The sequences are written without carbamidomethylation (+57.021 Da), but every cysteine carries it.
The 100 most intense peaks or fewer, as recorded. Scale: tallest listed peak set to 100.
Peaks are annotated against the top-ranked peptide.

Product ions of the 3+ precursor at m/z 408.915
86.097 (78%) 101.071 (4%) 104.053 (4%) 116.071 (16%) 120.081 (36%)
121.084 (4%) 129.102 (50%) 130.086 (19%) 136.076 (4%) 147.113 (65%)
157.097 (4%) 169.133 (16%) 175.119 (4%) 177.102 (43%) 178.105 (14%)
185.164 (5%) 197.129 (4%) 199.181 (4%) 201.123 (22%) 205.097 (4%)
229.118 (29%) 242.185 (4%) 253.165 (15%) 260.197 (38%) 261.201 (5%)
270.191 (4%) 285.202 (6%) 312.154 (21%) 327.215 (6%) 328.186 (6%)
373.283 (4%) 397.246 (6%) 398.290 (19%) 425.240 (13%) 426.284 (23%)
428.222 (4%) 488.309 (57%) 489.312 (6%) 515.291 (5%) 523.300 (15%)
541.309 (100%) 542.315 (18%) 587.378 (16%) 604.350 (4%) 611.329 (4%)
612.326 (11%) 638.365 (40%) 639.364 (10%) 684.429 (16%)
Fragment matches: y1 +K (147.113), y2 +I (260.197), y3 +I (373.283), y4 +D (488.309), y5 +V (587.378), y6 +P (684.429), b2 +IR (270.191), b3 +G (327.215), b4 +V (426.284), b5 +D (541.309), b6 +P (638.365), y1-H2O (129.102), y1-NH3 (130.086), y2-H2O (242.185), b2-NH3 (253.165), b5-H2O (523.300), a4 (398.290), internal GV (157.097), internal PV-CO (169.133), internal PV (197.129), internal DI-CO (201.123), internal DI (229.118), internal VDP (312.154), internal VDI (328.186), internal PVDI (425.240), immonium L/I (86.097), y2 isotope (261.201), y4 isotope (489.312), b5 isotope (542.315), b6 isotope (639.364)
Best match: IRGVDPVDIIK 99%
Mods: none | Backbone bonds with an ion: 9 of 10 | Observed mass: 1223.723 Da | Order taken from the database: I1-R2

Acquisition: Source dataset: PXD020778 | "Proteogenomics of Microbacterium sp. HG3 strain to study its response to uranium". The origin of the sample is Microbacterium sp. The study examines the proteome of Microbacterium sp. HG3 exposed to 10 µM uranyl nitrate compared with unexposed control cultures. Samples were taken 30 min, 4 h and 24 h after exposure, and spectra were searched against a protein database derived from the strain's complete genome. Sample conditions: strain: HG3. The sample was digested using trypsin. Which instrument? Q Exactive HF.